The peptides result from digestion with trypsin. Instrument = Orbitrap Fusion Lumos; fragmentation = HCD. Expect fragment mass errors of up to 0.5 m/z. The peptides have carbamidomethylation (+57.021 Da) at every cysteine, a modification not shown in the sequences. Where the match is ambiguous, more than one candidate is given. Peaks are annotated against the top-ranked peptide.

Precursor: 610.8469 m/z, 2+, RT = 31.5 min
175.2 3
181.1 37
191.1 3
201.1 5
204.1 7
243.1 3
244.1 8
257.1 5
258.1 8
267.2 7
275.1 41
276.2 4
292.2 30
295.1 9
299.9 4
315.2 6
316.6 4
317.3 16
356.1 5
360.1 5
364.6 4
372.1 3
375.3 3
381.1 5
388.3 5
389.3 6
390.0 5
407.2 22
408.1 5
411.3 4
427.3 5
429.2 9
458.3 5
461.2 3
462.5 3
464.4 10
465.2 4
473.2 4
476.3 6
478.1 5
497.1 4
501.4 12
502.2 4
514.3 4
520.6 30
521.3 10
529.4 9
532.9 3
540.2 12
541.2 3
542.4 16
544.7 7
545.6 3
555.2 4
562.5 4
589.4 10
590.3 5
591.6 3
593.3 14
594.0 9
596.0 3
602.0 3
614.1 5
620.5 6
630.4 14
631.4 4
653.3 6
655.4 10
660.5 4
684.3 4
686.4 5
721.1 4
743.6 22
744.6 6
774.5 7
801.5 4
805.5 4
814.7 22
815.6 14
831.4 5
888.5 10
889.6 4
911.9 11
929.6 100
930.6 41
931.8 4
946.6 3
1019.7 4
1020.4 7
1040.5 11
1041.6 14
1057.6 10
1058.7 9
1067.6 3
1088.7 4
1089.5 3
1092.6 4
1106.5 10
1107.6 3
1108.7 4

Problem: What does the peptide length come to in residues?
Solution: The peptide has 10 residues.

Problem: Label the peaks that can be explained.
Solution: y(2) or b(2)-NH3 at 275.1, b(2) at 292.2, y(3) at 388.3, b(3) at 407.2, b(3) 13C at 408.1, b(4)-NH3 at 461.2, y(4) at 501.4, y(9)-H2O++ at 520.6, y(9)++ at 529.4, y(5) at 630.4, y(5) 13C at 631.4, y(6) at 743.6, y(6) 13C at 744.6, a(7) at 805.5, y(7) at 814.7, y(7) 13C at 815.6, y(8) at 929.6, y(8) 13C at 930.6, b(8) at 946.6, y(9) at 1057.6

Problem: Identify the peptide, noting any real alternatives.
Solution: YQDALELIKK
Est. probability: 99%

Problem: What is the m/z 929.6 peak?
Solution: The identity of the m/z 929.6 peak is y(8): the last 8 residues (DALELIKK), charge 1+.

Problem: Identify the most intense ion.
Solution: You are looking at y(8) at m/z 929.6, which corresponds to the last 8 residues (DALELIKK), charge 1+.